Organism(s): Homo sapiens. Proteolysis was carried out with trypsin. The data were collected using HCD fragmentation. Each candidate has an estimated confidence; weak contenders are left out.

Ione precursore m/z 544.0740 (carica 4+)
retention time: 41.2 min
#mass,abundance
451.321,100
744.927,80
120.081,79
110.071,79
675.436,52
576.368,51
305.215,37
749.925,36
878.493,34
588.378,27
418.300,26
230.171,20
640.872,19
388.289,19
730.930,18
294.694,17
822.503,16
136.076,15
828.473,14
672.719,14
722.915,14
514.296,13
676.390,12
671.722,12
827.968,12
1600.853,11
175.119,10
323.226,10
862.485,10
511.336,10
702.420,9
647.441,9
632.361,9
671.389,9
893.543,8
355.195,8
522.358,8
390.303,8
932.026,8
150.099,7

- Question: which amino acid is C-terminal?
  K, lysine.

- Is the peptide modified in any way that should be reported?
  Yes. The peptide carries the following: a TMTpro tag on the N-terminus and a TMTpro tag on K15.

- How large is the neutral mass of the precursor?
  Neutral mass = 4 × (m/z − 1.00728) = 2172.267 Da.

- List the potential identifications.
  (tmtpro)-LTGVFAPRPSTGPHK(tmtpro) - very high, 99%

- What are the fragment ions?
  [(451.321, "y1"), (588.378, "y2"), (294.694, "y2++"), (514.296, "y7++"), (640.872, "y9++"), (676.390, "y10++"), (749.925, "y11++"), (827.968, "y13++"), (878.493, "y14++"), (418.300, "b1"), (576.368, "b3"), (675.436, "b4"), (822.503, "b5"), (893.543, "b6"), (744.927, "b12++"), (632.361, "y9-NH3++"), (390.303, "a1"), (647.441, "a4"), (110.071, "Imm-H"), (120.081, "Imm-F"), (305.215, "tag ion"), (828.473, "y13++ 13C")]

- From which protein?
  Small ribosomal subunit protein eS4, X isoform (RPS4X, P62701), residues 23 to 37 (other genes whose proteins hold it: 2).